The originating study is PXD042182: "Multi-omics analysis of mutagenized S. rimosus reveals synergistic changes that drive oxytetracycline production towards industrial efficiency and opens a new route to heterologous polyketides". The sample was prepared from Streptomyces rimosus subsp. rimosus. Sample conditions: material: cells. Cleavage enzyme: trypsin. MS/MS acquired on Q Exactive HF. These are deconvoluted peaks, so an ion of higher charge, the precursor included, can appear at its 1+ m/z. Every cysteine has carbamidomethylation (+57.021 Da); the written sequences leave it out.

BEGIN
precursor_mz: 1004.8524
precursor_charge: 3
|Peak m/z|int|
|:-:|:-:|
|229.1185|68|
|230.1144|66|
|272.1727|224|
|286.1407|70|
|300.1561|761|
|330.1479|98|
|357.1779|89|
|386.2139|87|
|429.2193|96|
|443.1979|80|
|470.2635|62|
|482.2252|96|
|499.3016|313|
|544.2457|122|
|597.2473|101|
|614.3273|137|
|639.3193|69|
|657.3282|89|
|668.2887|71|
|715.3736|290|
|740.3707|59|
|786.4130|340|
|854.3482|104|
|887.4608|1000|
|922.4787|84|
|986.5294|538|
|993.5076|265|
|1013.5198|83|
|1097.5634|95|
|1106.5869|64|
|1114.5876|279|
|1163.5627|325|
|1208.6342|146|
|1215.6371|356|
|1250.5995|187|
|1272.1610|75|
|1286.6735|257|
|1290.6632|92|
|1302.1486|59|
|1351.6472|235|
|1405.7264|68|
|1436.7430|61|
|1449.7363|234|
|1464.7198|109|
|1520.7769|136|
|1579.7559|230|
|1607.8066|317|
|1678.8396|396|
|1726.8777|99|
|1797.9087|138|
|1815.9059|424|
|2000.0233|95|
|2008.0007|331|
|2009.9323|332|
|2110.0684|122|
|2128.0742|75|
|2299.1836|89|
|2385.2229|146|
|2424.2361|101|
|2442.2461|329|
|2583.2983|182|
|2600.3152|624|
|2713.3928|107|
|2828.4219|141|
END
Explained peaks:
- y2, 272.1727
- y3, 386.2139
- y4, 499.3016
- y5, 614.3273
- y7, 786.4130
- y8, 887.4608
- y9, 986.5294
- y10, 1114.5876
- y11, 1215.6371
- y12, 1286.6735
- y13, 1449.7363
- y14, 1520.7769
- y15, 1607.8066
- y16, 1678.8396
- y17, 1815.9059
- y19, 2000.0233
- y20, 2128.0742
- y23, 2385.2229
- y24, 2442.2461
- y25++, 1272.1610
- y26, 2600.3152
- y27, 2713.3928
- y28, 2828.4219
- b3, 300.1561
- b5, 470.2635
- b11, 1013.5198
- b18, 1726.8777
- b19, 1797.9087
- y10-NH3, 1097.5634
- y20-H2O, 2110.0684
- y24-H2O, 2424.2361
- y26-NH3, 2583.2983
- LD internal, 229.1185
- TQ internal, 230.1144
- DLG internal, 286.1407
Peptide call: ALDLGTGSGIQALHASAYATQVTATDLNPR (99%)
PTMs: none; Share of listed intensity explained: 68%; Precursor neutral mass: 3011.535 Da; Residues whose order the peaks leave open: A1-L2, S8-I10, A12-L13, A24-T25, P29-R30